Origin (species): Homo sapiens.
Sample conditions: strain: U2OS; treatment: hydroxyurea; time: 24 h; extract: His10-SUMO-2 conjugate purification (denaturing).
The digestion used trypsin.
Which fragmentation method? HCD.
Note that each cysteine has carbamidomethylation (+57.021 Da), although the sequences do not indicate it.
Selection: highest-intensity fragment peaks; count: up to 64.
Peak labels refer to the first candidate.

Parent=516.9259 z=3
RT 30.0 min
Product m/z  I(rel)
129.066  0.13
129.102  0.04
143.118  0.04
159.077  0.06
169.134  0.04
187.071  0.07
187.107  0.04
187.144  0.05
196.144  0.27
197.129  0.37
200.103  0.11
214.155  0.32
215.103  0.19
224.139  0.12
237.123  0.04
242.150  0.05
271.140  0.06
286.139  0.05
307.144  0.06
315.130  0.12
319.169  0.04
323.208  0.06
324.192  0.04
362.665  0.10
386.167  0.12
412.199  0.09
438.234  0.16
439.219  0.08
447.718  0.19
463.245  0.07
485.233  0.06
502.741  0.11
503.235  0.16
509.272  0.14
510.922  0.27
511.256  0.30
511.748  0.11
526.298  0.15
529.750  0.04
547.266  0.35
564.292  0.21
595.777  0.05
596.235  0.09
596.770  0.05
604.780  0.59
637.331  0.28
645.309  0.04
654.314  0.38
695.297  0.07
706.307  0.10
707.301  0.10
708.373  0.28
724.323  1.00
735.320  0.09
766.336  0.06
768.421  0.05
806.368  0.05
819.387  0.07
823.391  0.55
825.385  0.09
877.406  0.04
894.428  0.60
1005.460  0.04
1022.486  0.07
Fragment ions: 129.10 y1-H2O | 159.08 int DA-CO | 187.07 int DA | 187.11 int VD-CO | 200.10 int AQ | 214.16 a2 | 215.10 int VD | 224.14 b2-H2O | 242.15 b2 | 271.14 int AQA | 286.14 int VDA | 307.14 y2 | 315.13 int DAQ | 323.21 b3-H2O | 324.19 b3-NH3 | 362.67 y5++ | 386.17 int DAQA | 412.20 y6++ | 438.23 b4-H2O | 439.22 b4-NH3 | 447.72 y7++ | 463.25 y3 | 502.74 y8-H2O++ | 503.24 y8-NH3++ | 509.27 b5-H2O | 510.92 p-H2O+++ | 511.26 p-H2O+++ isotope | 511.75 y8++ | 547.27 y9++ | 564.29 y4 | 595.78 y10-H2O++ | 604.78 y10++ | 637.33 b6-H2O | 645.31 y11-H2O++ | 654.31 y11++ | 706.31 y5-H2O | 707.30 y5-NH3 | 708.37 b7-H2O | 724.32 y5 | 806.37 y6-NH3 | 823.39 y6 | 877.41 y7-NH3 | 894.43 y7 | 1005.46 y8-NH3 | 1022.49 y8
Rank 1: QIVDAQAVCTRCK (firm, 99%)
Modifications: only the fixed ones
Elemental formula: C62H109N21O21S2
Mass error: +0.7 ppm
Measured neutral mass: 1547.756 Da
Order not shown by the fragments: Q1-I2, C12-K13